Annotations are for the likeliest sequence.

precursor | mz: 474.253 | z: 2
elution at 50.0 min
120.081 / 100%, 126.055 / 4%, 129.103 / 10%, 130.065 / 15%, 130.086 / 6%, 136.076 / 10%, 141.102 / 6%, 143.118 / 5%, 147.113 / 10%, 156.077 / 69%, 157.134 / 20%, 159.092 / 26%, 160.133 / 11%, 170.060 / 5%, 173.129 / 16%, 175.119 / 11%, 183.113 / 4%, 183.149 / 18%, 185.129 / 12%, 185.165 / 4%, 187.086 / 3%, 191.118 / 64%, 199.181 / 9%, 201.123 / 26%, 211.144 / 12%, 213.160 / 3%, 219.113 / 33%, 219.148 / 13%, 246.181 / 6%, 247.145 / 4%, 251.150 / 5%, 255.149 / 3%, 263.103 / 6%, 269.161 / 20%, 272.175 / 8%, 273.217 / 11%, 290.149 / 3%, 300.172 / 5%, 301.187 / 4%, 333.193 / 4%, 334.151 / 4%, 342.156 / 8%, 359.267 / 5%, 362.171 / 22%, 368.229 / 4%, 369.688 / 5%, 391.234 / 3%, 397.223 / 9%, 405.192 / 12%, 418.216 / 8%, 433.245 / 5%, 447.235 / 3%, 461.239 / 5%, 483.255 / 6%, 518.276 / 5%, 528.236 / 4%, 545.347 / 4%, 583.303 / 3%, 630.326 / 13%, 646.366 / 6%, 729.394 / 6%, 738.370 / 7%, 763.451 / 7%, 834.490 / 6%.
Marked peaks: 156.077 is y1 +H | 269.161 is y2 +L | 368.229 is y3 +V | 483.255 is y4 +D | 630.326 is y5 +F | 729.394 is y6 +V | 219.113 is b2 +AF | 251.150 is y2-18 | 300.172 is b3-18 | 447.235 is b4-18 | 191.118 is a2 | 185.165 is VL-28 internal | 213.160 is VL internal | 219.148 is FV-28 internal | 247.145 is FV internal | 263.103 is FD internal | 362.171 is VFD internal | 461.239 is VFDV internal | 120.081 is F immonium
Peptide candidates:
- AFVFDVLH: 99%
Theoretical neutral mass: 946.4913 Da | Explained intensity: 50% | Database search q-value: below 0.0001 | Protein: Peroxisomal carnitine O-octanoyltransferase (Crot, Q9DC50) | Residues: 200-207 | Protein's organism: Mus musculus | Measured neutral mass: 946.491 Da | Cleavage: one end was not made by the enzyme

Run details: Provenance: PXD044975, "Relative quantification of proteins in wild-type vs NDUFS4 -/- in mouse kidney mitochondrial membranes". The sample material stems from Mus musculus. Sample details: material: kidney mitochondrial membranes; genotype: wild type; health: healthy; time: age 4-5 weeks. Cleavage enzyme: trypsin. The mass spectrometer used was Q Exactive HF, with HCD as the fragmentation method.